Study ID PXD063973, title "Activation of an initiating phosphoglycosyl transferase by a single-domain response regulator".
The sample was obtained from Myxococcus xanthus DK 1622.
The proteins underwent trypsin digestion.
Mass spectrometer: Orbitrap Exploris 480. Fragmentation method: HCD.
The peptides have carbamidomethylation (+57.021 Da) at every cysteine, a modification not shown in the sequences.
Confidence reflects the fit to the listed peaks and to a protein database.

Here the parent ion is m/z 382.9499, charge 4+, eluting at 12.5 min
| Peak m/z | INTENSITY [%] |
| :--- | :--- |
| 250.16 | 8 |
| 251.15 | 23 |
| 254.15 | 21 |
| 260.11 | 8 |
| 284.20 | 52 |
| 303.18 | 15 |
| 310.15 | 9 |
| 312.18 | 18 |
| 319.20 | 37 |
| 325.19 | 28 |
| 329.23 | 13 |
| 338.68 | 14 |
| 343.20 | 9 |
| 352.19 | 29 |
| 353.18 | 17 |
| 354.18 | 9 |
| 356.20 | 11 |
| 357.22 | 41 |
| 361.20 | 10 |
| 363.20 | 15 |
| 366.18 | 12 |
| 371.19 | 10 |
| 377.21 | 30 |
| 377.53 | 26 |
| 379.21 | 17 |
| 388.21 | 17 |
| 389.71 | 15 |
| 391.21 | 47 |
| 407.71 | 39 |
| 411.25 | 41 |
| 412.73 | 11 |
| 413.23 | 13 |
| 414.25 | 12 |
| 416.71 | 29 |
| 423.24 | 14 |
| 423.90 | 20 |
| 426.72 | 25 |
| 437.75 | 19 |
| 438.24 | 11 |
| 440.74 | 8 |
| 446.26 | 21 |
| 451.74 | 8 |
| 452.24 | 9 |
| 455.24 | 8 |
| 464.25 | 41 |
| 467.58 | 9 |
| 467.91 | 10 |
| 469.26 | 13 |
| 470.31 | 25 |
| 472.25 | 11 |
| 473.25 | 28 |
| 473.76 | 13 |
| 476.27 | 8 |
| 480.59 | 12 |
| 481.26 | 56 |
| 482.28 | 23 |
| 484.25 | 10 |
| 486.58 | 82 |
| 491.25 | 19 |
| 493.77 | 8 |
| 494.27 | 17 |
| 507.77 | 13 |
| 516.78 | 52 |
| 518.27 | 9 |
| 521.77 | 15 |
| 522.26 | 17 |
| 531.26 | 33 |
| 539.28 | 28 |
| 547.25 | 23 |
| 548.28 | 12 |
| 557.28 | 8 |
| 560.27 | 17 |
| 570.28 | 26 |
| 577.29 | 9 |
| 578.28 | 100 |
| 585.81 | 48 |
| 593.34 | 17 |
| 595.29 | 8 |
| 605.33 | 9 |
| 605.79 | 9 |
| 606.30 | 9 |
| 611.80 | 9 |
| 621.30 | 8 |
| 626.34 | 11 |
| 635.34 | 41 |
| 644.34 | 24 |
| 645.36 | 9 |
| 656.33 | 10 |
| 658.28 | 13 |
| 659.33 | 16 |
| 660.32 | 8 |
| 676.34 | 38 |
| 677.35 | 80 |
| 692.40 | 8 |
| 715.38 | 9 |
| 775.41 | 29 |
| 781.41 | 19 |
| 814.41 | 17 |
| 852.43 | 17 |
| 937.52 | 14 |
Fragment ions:
578.28  y6
486.58  y14 3+
677.35  y7
585.81  y11 2+
464.25  y9 2+
635.34  y12 2+
407.71  y8 2+
319.20  y3
539.28  b11-H2O 2+
426.72  b8 2+
423.90  y12 3+
491.25  y5
814.41  y8
494.27  int KDIH
852.43  b8
560.27  y6-H2O
659.33  y7-H2O
521.77  y10 2+
469.26  b5-H2O
548.28  b11 2+
626.34  y12-H2O 2+
656.33  b13 2+
467.91  y13 3+ M+1
343.20  int VKD
715.38  b7
577.29  y11-NH3 2+
605.79  b12 2+
467.58  y13 3+
455.24  y9-H2O 2+
260.11  b3
476.27  b9 2+
660.32  y7-NH3
Candidate peptides:
#1 AGMVKDIHVSGDTAK, probability 99%
Chemical formula: C64H109N19O22S
Monoisotopic mass: 1527.7715 Da
Mass error: -0.7 ppm
Explained intensity: 38%
Backbone bonds with an ion: 13 of 14
Organism: Myxococcus xanthus
Measured neutral mass: 1527.770 Da
Order not shown by the fragments: A14-K15